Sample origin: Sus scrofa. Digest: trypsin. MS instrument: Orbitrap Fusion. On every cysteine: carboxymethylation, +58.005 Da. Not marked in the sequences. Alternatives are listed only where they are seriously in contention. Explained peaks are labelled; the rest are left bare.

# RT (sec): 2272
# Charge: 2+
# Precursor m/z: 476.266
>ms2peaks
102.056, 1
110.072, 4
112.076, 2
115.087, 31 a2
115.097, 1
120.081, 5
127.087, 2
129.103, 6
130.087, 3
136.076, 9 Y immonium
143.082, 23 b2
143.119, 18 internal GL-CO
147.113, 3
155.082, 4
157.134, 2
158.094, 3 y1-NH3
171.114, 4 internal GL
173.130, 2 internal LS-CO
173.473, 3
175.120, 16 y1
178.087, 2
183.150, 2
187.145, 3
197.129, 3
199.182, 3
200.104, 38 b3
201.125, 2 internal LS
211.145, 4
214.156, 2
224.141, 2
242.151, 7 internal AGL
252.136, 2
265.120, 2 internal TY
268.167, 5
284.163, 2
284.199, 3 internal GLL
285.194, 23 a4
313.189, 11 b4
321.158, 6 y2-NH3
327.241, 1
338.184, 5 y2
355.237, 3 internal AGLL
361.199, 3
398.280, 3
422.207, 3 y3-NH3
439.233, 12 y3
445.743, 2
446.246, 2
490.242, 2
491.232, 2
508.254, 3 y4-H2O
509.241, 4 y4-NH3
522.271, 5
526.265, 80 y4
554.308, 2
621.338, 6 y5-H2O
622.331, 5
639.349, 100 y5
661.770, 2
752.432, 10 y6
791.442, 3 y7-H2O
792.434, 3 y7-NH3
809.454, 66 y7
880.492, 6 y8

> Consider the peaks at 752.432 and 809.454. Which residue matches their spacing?
The two peaks differ by 57.022; this matches glycine (G), residue mass 57.021.

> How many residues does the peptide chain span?
9 residues long.

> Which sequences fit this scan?
AAGLLSTYR
Confidence in the match: 99%
Also possible: -

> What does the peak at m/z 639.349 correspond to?
It is y5 at m/z 639.349: the last 5 residues (LSTYR), charge 1+.

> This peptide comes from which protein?
Collagen alpha-1(XV) chain (A0A480QLU3), residues 1221 to 1229 (shared; other genes: 69).

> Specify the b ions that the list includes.
b2, b3 and b4.